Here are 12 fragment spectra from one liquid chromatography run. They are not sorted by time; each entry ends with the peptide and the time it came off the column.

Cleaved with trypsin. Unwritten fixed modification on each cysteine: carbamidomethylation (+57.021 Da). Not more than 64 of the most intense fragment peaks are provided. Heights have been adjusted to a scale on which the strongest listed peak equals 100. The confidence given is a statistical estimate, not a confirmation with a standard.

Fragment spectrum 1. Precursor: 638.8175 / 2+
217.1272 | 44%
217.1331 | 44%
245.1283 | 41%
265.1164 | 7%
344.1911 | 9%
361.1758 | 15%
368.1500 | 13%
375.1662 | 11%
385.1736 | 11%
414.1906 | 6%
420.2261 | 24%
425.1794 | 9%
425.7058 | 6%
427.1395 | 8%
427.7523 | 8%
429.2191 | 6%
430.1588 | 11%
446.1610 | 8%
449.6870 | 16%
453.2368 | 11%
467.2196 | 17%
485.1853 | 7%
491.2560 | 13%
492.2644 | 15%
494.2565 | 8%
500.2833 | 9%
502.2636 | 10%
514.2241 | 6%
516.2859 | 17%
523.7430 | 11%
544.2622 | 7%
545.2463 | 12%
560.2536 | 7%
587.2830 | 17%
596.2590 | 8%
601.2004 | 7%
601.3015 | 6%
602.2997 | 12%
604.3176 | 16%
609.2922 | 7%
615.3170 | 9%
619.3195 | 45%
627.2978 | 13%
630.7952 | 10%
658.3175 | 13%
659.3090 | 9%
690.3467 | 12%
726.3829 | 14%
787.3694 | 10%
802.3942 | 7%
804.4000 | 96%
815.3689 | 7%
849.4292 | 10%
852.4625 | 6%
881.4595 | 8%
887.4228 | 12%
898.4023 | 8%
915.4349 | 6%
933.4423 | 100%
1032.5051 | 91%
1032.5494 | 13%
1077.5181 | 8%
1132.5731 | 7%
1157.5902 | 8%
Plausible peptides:
1. MIVENAQALCK, 0.99
Peak assignments:
217.1331  a2
245.1283  b2
344.1911  b3
420.2261  y3
467.2196  y8++
491.2560  y4
587.2830  b5
602.2997  y5-NH3
619.3195  y5
658.3175  b6
690.3467  y6
787.3694  y7-NH3
804.4000  y7
915.4349  y8-H2O
933.4423  y8
1032.5051  y9
Elution time: 26.5 minutes

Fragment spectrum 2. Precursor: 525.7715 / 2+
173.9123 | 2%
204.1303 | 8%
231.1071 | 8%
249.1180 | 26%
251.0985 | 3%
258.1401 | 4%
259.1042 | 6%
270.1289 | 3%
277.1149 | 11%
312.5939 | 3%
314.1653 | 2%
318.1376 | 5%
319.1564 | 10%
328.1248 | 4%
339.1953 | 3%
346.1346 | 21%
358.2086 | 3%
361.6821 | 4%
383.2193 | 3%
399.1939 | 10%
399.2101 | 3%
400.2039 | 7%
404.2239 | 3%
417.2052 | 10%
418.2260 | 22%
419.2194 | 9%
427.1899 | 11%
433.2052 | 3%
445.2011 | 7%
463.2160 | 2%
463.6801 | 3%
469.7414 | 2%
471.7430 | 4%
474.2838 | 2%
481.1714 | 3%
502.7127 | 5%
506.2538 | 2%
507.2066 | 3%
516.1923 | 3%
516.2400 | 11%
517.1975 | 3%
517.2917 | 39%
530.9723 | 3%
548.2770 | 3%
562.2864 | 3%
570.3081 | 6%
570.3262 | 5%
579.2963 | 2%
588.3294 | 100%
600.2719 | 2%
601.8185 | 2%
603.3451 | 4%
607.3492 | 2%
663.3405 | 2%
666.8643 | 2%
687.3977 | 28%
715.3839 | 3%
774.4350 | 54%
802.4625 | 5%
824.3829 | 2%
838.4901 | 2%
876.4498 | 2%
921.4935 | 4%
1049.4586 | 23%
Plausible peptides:
1. EFSVAVVDGK, 0.99
Peak assignments:
204.1303  y2
249.1180  a2
258.1401  int. SVA
259.1042  b2-H2O
277.1149  b2
314.1653  int. VVD
319.1564  y3
346.1346  b3-H2O
418.2260  y4
445.2011  b4-H2O
463.2160  b4
516.2400  b5-H2O
517.2917  y5
570.3262  y6-H2O
588.3294  y6
687.3977  y7
774.4350  y8
921.4935  y9
Elution time: 33.3 minutes

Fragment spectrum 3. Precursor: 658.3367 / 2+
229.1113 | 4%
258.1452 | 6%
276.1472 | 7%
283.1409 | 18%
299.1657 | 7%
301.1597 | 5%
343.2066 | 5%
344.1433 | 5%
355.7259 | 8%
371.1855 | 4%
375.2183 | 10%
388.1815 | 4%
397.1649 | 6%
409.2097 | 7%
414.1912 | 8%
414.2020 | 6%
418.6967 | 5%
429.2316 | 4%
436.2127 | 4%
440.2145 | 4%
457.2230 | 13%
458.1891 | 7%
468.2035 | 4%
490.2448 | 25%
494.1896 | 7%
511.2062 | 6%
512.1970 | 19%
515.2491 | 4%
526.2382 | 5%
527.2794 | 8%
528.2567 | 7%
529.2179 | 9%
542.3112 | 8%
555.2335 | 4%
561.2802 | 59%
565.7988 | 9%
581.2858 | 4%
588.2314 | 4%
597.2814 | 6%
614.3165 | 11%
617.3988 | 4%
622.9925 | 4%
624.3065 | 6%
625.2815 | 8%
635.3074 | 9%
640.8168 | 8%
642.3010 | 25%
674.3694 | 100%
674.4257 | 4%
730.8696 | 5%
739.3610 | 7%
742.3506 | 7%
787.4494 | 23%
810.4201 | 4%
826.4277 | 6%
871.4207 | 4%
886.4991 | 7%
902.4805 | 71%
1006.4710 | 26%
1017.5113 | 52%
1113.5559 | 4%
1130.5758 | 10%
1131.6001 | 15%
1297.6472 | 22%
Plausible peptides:
1. ANLDDILADVEK, 0.99
Peak assignments:
258.1452  y2-H2O
276.1472  y2
299.1657  b3
344.1433  int. LDD
375.2183  y3
397.1649  b4-NH3
414.2020  b4
457.2230  int. LDDI
490.2448  y4
511.2062  b5-H2O
512.1970  b5-NH3
529.2179  b5
561.2802  y5
565.7988  y10++
614.3165  y11-NH3++
624.3065  b6-H2O
625.2815  b6-NH3
642.3010  b6
674.3694  y6
787.4494  y7
826.4277  b8
902.4805  y8
1017.5113  y9
1113.5559  y10-NH3
1130.5758  y10
Elution time: 65.5 minutes

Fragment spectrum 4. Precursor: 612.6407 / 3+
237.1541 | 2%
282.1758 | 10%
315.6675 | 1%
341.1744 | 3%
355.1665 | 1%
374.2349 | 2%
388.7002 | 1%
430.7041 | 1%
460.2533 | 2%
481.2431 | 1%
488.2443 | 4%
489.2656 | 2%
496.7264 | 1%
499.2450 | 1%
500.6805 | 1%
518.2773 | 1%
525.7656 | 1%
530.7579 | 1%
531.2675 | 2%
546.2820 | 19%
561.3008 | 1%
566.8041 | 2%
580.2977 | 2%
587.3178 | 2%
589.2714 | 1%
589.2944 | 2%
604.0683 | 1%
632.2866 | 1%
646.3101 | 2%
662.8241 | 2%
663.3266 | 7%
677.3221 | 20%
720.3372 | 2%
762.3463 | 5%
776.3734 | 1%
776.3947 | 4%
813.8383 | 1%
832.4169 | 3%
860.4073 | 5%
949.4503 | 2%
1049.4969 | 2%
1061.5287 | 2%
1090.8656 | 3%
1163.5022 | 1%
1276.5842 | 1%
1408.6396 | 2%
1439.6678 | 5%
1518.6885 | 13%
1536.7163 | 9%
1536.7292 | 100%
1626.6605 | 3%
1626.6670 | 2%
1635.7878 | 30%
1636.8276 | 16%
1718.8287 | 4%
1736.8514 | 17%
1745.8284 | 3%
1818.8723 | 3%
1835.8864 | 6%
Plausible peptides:
1. VTVPDKFTGDVMGDLNK, 0.98
Peak assignments:
282.1758  b3-H2O
374.2349  y3
388.7002  y7++
488.2443  int. PDKF
489.2656  y4
530.7579  b10++
546.2820  y5
580.2977  b11++
589.2944  int. PDKFT
646.3101  int. PDKFTG
662.8241  y12++
677.3221  y6
720.3372  y13++
776.3947  y7
860.4073  y16-NH3++
1049.4969  y10
1439.6678  y13
1518.6885  y14-H2O
1536.7292  y14
1635.7878  y15
1718.8287  y16-H2O
1736.8514  y16
Elution time: 51.4 minutes

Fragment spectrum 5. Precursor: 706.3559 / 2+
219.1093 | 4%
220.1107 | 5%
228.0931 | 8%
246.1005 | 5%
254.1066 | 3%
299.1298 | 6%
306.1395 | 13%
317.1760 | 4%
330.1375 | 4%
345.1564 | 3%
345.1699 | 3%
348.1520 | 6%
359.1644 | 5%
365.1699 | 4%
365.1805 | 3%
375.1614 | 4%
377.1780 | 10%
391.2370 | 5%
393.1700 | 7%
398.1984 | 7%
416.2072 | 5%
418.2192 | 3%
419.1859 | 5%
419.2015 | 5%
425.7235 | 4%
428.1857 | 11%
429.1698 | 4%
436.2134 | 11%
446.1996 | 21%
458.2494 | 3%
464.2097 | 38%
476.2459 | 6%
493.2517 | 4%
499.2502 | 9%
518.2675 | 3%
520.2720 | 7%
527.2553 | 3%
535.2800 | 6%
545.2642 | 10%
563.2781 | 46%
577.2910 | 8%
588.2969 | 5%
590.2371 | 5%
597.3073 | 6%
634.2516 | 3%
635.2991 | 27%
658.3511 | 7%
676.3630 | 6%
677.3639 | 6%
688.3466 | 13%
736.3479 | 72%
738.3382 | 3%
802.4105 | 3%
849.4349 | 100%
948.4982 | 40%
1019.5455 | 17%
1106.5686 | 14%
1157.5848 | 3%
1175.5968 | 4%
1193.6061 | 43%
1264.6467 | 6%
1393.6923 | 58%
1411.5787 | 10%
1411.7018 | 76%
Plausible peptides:
1. FASSAVITDEMIK, 0.99
Peak assignments:
219.1093  b2
306.1395  b3
365.1805  a4
375.1614  b4-H2O
391.2370  y3
393.1700  b4
416.2072  y7-H2O++
436.2134  a5
446.1996  b5-H2O
464.2097  b5
520.2720  y4
535.2800  a6
545.2642  b6-H2O
563.2781  b6
588.2969  y11-H2O++
597.3073  y11++
635.2991  y5
658.3511  b7-H2O
676.3630  b7
736.3479  y6
849.4349  y7
948.4982  y8
1019.5455  y9
1106.5686  y10
1175.5968  y11-H2O
1193.6061  y11
1264.6467  y12
1411.7018  precursor
Elution time: 48.9 minutes

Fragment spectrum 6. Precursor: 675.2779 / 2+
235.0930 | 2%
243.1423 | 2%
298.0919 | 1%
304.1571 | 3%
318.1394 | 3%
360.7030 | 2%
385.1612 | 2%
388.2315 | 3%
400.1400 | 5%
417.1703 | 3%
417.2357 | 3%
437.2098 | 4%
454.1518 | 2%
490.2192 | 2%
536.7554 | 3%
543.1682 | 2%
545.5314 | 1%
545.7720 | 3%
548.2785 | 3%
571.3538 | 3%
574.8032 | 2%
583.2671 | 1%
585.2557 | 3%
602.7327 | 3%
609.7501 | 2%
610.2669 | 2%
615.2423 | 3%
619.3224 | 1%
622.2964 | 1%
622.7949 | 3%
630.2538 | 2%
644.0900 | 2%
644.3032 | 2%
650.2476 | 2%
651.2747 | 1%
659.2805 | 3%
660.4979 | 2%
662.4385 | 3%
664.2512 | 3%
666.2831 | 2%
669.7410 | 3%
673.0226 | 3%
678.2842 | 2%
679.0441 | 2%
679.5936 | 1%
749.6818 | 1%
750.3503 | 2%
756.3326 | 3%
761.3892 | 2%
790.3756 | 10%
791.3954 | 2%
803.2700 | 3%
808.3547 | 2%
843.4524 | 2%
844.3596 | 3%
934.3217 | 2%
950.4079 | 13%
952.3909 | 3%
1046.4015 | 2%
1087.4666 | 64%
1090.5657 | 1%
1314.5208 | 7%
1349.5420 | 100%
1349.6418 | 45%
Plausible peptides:
1. MMHCQNMLER, 0.99
Peak assignments:
235.0930  a2
304.1571  y2
400.1400  b3
417.2357  y3
548.2785  y4
609.7501  y9++
644.3032  y5-H2O
790.3756  y6
950.4079  y7
1046.4015  b8
1087.4666  y8
1349.5420  precursor
Elution time: 11.8 minutes

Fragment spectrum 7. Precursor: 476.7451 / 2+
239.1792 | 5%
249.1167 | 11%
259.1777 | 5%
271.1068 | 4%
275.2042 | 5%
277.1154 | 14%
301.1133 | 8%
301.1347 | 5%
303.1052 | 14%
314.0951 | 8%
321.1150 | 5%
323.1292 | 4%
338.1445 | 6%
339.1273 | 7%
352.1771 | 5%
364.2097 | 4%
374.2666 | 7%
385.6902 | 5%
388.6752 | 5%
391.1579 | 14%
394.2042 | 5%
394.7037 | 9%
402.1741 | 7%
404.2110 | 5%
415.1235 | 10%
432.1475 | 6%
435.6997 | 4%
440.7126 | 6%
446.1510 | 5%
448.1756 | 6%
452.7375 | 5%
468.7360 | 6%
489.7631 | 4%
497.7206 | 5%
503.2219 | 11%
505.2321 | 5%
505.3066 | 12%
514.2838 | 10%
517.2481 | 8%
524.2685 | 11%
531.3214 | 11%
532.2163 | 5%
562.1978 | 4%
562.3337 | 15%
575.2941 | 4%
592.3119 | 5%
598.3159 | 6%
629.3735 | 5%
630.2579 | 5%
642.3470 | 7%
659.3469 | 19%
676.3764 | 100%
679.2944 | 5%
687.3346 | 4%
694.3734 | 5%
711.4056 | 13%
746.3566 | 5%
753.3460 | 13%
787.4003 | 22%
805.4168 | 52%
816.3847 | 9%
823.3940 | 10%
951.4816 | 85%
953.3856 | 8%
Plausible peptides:
1. FENGMVKK, 0.99
Peak assignments:
249.1167  a2
275.2042  y2
277.1154  b2
301.1133  int. ENG
374.2666  y3
391.1579  b3
394.2042  y7-H2O++
394.7037  y7-NH3++
402.1741  int. NGMV
432.1475  int. ENGM
448.1756  b4
505.3066  y4
562.1978  b5-NH3
562.3337  y5
659.3469  y6-NH3
676.3764  y6
787.4003  y7-H2O
805.4168  y7
Elution time: 2.5 minutes

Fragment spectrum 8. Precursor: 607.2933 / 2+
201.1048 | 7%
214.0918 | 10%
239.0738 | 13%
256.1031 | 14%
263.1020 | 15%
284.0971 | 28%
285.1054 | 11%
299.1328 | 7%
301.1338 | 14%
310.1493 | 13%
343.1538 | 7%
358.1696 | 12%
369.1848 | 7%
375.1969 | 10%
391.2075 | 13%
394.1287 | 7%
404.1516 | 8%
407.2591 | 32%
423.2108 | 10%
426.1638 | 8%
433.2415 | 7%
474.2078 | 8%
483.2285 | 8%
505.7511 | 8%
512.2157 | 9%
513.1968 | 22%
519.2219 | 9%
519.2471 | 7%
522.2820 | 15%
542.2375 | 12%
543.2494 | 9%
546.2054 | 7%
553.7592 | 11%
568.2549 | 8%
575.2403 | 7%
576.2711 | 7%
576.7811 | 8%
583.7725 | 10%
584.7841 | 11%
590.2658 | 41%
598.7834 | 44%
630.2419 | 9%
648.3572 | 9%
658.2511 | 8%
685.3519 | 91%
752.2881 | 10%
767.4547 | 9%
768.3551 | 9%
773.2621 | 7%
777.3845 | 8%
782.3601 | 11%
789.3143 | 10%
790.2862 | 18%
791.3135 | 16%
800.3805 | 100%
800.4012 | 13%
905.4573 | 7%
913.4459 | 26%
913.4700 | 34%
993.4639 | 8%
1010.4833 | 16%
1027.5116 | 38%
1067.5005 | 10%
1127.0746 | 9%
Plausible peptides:
1. WNLDYDFLK, 0.99
Peak assignments:
263.1020  int. DF
301.1338  b2
407.2591  y3
426.1638  int. YDF
505.7511  y8-NH3++
512.2157  b4-NH3
522.2820  y4
598.7834  precursor-NH3++
685.3519  y5
782.3601  y6-H2O
789.3143  b6-H2O
800.3805  y6
913.4700  y7
1010.4833  y8-NH3
1027.5116  y8
1067.5005  b8
Elution time: 69.7 minutes

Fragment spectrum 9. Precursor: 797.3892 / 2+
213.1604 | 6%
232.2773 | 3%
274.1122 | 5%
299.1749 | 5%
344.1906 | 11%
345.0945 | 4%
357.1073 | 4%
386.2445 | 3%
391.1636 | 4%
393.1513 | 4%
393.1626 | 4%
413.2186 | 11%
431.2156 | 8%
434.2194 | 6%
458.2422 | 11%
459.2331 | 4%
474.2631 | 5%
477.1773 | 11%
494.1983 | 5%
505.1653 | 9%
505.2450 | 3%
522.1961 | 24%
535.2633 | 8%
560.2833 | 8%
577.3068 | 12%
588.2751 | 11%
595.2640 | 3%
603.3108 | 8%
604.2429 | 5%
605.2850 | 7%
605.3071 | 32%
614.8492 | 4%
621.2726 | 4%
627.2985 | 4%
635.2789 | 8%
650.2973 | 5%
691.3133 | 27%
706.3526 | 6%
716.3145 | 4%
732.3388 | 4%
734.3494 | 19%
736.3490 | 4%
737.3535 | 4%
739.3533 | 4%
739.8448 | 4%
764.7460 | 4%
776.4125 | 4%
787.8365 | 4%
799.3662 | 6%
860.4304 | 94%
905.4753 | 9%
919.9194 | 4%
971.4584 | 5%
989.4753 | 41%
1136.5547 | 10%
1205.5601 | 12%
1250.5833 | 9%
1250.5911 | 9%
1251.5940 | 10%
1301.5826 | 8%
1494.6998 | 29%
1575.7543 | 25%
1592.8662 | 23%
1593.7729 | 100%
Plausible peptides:
1. VLMNFEPLDTTEGK, 0.99
Peak assignments:
213.1604  b2
434.2194  y4
458.2422  b4
522.1961  int. MNFE
535.2633  y5
588.2751  b5-NH3
605.3071  b5
650.2973  y6
691.3133  y12++
706.3526  a6
734.3494  b6
739.3533  y13-NH3++
860.4304  y8
971.4584  y9-H2O
989.4753  y9
1136.5547  y10
1250.5911  y11
1251.5940  y11 isotope
1494.6998  y13
1593.7729  precursor
Elution time: 57.6 minutes

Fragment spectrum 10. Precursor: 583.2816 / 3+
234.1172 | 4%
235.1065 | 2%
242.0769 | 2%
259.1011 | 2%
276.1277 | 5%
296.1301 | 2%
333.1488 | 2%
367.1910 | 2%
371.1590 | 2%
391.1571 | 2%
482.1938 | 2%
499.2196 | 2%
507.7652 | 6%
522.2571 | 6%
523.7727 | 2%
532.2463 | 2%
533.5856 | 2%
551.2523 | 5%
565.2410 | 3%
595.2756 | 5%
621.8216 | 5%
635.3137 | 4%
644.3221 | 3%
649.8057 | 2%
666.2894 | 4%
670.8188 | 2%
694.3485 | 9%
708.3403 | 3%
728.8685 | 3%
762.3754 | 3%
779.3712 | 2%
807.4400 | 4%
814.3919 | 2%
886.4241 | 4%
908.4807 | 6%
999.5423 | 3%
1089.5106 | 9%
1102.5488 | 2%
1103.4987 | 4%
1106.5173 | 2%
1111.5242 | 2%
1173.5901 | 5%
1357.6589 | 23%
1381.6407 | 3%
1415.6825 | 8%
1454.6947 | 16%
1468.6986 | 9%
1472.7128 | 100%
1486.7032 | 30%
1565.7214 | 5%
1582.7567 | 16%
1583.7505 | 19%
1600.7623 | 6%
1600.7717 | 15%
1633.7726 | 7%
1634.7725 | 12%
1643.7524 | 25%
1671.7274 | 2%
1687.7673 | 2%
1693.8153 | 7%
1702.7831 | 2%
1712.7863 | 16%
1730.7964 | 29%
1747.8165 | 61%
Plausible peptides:
1. FQGGANAGHTIVNNYGK, 0.99
Peak assignments:
259.1011  b2-NH3
276.1277  b2
296.1301  int. GHT
333.1488  b3
367.1910  y3
595.2756  y5
635.3137  y12-H2O++
644.3221  y12++
694.3485  y6
708.3403  y14++
807.4400  y7
908.4807  y8
1102.5488  y10
1173.5901  y11
1381.6407  b14
1415.6825  y14
1454.6947  y15-H2O
1472.7128  y15
1582.7567  y16-H2O
1583.7505  b16-H2O
1600.7717  y16
Elution time: 15.2 minutes

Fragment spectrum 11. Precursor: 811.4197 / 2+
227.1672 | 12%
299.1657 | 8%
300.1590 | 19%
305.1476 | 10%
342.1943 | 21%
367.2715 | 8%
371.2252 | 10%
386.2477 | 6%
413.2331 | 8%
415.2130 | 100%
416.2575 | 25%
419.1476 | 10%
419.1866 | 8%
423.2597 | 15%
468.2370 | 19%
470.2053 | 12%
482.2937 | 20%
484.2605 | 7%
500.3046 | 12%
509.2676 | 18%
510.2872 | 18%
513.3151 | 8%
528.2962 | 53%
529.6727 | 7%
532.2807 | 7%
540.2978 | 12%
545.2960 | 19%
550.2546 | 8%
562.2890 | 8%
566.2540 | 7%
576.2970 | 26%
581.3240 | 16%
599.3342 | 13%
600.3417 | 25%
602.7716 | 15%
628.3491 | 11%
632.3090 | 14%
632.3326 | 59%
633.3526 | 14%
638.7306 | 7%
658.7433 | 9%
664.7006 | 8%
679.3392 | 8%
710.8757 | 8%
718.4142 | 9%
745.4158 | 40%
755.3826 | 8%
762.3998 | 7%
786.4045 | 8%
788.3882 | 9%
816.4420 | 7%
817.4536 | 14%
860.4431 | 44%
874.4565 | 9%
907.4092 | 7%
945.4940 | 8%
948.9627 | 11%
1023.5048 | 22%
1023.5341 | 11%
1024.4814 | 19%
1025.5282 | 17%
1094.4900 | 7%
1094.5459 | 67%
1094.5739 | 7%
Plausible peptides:
1. SVIDIAYDISEGLAR, 0.99
Peak assignments:
415.2130  b4
416.2575  y4
500.3046  a5
510.2872  b5-H2O
528.2962  b5
545.2960  y5
581.3240  b6-H2O
599.3342  b6
632.3326  y6
745.4158  y7
762.3998  b7
860.4431  y8
1023.5048  y9
1094.5459  y10
Elution time: 85.9 minutes

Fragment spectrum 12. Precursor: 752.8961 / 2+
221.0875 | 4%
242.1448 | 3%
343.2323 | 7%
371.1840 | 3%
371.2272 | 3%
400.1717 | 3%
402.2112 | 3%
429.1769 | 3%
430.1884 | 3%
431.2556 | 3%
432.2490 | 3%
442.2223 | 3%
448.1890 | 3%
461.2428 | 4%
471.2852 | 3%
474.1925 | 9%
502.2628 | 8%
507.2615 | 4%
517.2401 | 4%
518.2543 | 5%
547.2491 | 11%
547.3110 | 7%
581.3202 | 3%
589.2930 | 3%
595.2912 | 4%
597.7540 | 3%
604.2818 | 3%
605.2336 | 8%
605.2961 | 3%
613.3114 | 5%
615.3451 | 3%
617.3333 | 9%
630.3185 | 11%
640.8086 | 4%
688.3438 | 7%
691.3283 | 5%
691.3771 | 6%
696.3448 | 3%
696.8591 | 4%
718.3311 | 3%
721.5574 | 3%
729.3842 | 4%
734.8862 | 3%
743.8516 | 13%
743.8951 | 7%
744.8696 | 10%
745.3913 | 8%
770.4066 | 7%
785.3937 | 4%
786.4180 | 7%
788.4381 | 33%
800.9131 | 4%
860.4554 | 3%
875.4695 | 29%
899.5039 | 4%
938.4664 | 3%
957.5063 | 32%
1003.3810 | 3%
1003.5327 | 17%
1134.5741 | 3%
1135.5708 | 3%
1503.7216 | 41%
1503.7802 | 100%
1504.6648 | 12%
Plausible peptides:
1. LLGSMQSPIANFAR, 0.99
Peak assignments:
343.2323  a4
371.2272  b4
502.2628  b5
507.2615  y4
613.3114  b6-NH3
630.3185  b6
691.3771  y6
696.3448  y13++
743.8951  precursor-H2O++
788.4381  y7
875.4695  y8
1003.5327  y9
1134.5741  y10
1135.5708  y10 isotope
Elution time: 59.3 minutes